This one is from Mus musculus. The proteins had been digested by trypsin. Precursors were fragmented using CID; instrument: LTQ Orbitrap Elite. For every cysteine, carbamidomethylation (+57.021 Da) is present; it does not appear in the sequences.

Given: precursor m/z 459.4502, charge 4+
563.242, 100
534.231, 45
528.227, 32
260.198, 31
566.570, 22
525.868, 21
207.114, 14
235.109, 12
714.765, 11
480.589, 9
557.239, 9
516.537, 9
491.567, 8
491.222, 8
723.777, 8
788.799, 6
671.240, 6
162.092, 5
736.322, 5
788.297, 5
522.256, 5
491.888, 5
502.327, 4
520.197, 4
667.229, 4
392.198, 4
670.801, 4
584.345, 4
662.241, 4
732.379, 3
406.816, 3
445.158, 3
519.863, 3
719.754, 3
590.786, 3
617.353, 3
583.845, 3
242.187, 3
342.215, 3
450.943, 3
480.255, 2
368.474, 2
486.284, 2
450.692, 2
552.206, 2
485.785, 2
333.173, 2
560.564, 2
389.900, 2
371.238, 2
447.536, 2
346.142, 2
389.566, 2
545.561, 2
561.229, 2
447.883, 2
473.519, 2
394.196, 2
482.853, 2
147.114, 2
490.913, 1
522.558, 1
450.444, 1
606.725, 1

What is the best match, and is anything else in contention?
FSEMCHSSHDDLEIK
P(correct): 0.99

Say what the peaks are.
| m/z | ion |
|---|---|
| 147.11 | y1 |
| 260.20 | y2 |
| 502.33 | y4 |
| 617.35 | y5 |
| 732.38 | y6 |
| 522.26 | y9++ |
| 590.79 | y10++ |
| 394.20 | y10+++ |
| 670.80 | y11++ |
| 447.54 | y11+++ |
| 736.32 | y12++ |
| 491.22 | y12+++ |
| 534.23 | y13+++ |
| 563.24 | y14+++ |
| 235.11 | b2 |
| 552.21 | b9++ |
| 368.47 | b9+++ |
| 406.82 | b10+++ |
| 667.23 | b11++ |
| 445.16 | b11+++ |
| 723.78 | b12++ |
| 482.85 | b12+++ |
| 788.30 | b13++ |
| 525.87 | b13+++ |
| 242.19 | y2-H2O |
| 346.14 | b3-H2O |
| 714.77 | b12-H2O++ |
| 207.11 | a2 |
| 788.80 | b13++ isotope |

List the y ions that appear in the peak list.
y1, y2, y4, y5, y6, y9, y10, y11, y12, y13 and y14.

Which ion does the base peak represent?
Peak at m/z 563.242, assigned y14+++: the last 14 residues (SEMCHSSHDDLEIK), charge 3+.

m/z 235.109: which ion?
You are looking at b2 at m/z 235.109, which corresponds to the first 2 residues (FS), charge 1+.